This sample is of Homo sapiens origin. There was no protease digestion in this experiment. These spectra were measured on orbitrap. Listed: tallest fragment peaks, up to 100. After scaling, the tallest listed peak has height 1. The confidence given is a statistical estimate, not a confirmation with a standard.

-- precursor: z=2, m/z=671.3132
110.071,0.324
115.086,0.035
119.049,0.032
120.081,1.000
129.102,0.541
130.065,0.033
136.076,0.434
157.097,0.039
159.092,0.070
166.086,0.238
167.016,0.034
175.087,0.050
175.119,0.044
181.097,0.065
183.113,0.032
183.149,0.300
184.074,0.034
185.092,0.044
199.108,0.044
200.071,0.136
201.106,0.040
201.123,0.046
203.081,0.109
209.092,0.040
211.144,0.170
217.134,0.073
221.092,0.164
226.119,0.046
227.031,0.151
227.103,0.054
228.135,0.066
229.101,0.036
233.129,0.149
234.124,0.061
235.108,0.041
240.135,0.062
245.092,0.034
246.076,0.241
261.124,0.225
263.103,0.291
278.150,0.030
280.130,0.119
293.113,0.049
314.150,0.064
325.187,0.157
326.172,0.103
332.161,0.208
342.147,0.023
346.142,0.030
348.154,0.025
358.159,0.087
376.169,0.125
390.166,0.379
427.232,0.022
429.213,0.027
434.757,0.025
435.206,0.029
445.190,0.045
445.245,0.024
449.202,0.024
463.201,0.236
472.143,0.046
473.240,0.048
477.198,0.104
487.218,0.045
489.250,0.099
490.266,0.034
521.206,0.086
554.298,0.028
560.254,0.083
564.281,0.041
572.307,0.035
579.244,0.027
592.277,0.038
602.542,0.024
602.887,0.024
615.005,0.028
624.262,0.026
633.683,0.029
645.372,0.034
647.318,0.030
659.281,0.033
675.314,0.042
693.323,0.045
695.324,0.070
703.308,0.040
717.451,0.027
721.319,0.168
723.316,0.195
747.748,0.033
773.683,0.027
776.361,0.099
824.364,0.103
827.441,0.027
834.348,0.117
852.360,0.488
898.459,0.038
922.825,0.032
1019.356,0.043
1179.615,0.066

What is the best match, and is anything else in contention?
MPFSPYEPLNF [99%]

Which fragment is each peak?
* 120.081 = immonium F
* 136.076 = immonium Y
* 166.086 = y1+
* 201.106 = a2+
* 229.101 = b2+
* 263.103 = y2-NH3+
* 280.130 = y2+
* 314.150 = internal-PFS-H2O
* 325.187 = internal-PLN
* 332.161 = internal-PFS
* 348.154 = internal-SPY
* 358.159 = b3-H2O+
* 376.169 = b3+
* 390.166 = internal-PYE
* 429.213 = internal-PFSP
* 435.206 = a4+
* 445.190 = b4-H2O+
* 463.201 = b4+
* 473.240 = y4-NH3+
* 477.198 = internal-SPYE
* 487.218 = internal-PYEP
* 490.266 = y4+
* 560.254 = b5+
* 592.277 = internal-PFSPY
* 695.324 = a6+
* 721.319 = internal-PFSPYE
* 723.316 = b6+
* 824.364 = a7+
* 834.348 = b7-H2O+
* 852.360 = b7+

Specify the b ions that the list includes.
b2, b3, b4, b5, b6 and b7.